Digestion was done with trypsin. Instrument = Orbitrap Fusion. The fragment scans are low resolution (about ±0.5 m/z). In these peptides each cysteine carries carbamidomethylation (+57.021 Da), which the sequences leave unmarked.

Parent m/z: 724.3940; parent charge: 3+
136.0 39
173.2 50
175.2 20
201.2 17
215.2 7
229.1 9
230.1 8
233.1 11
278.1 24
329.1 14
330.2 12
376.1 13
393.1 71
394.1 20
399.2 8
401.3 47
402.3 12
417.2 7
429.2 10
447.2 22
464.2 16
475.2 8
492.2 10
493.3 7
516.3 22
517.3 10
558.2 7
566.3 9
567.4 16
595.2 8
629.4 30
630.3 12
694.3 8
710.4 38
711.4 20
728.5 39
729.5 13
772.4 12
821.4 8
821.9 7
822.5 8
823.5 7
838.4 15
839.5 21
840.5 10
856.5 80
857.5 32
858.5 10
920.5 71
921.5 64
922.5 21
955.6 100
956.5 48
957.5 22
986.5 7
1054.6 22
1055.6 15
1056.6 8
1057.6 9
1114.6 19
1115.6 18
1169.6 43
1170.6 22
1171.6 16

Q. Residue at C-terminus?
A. Arginine, i.e. R.

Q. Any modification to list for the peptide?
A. No.

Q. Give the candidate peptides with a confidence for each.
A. SLTDLVEDAIGHPLPPDLIR
Confidence in the match: near certain

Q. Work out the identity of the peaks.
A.
a2	173.2
y1	175.2
b2 or y3(2+)	201.2
b4-18	399.2
y3	401.3
y3+i	402.3
b4	417.2
y4	516.3
y4+i	517.3
y5-18	595.2
b6	629.4
b6+i	630.3
y6	710.4
y6+i	711.4
y14(2+)	772.4
y15(2+)	821.4
y8	920.5
y18(2+)	986.5
y9	1057.6
y10 or b11	1114.6